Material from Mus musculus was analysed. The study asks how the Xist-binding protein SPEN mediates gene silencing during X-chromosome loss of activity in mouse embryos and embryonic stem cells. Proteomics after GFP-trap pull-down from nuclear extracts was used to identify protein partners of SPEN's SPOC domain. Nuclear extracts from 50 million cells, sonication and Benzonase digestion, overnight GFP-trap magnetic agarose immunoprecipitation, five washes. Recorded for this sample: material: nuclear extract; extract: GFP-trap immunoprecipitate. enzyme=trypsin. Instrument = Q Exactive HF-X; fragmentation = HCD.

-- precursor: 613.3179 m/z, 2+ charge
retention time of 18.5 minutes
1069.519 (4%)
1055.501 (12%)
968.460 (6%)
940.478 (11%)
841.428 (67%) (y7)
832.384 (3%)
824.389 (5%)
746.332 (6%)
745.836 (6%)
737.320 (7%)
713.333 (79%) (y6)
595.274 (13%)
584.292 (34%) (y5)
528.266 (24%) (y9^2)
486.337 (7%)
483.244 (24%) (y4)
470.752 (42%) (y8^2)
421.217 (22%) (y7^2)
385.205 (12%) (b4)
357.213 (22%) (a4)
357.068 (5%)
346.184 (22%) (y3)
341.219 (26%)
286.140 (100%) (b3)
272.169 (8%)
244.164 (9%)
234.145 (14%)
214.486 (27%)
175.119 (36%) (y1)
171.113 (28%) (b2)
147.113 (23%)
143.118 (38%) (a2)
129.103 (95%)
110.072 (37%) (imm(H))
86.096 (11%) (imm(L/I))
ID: GLDVKETHGNR
Assignment confidence: secure, 99%
Chemical formula: C50H84N18O18
Theoretical neutral mass: 1224.6211 Da
Error: +0.1 ppm
Share of listed intensity explained: 67%
Backbone bonds with an ion: 8 of 10
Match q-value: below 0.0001
From protein: Replication factor C subunit 1 (Rfc1, P35601)
Protein positions: 550-560
Order not shown by the fragments: G1-L2, G9-N10